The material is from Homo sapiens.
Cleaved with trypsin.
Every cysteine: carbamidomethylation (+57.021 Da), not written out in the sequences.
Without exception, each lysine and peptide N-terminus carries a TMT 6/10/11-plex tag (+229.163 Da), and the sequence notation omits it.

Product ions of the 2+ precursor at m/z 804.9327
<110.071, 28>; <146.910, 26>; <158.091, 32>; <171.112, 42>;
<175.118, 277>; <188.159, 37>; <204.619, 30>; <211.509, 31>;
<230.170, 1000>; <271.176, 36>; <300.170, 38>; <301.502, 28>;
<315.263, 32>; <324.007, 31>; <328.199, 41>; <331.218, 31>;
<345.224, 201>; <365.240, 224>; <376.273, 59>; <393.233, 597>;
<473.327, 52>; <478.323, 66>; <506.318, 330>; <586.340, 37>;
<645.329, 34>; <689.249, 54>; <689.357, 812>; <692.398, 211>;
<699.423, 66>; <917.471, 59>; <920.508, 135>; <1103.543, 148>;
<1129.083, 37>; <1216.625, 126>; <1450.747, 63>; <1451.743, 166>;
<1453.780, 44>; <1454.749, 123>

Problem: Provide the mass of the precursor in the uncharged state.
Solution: 1607.851 Da, the result of (m/z minus 1.00728) times 2.

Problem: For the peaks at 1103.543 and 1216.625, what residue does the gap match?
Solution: It works out to 113.082, which fits leucine or isoleucine (L/I) (residue mass 113.084).

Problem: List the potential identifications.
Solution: YIWIDGTGEGLR
Reliability: confident, 99%
Could also be: none close

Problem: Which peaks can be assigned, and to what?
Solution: 158.091 [y1-NH3] | 171.112 [internal GL] | 175.118 [y1] | 230.170 [intact tag] | 271.176 [y2-NH3] | 300.170 [internal IW] | 328.199 [y3-NH3] | 345.224 [y3] | 365.240 [a1] | 393.233 [b1] | 478.323 [a2] | 506.318 [b2] | 689.357 [y7] | 692.398 [b3] | 917.471 [y9] | 920.508 [b5] | 1103.543 [y10] | 1216.625 [y11]

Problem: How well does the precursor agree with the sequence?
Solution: theoretical_mz=804.9328; error=-0.1 ppm.

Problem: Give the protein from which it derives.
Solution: Glutamine synthetase (GLUL, P15104), residues 30 to 41.

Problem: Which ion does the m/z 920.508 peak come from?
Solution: At m/z 920.508 the ion is b5, which denotes the first 5 residues (YIWID), charge 1+.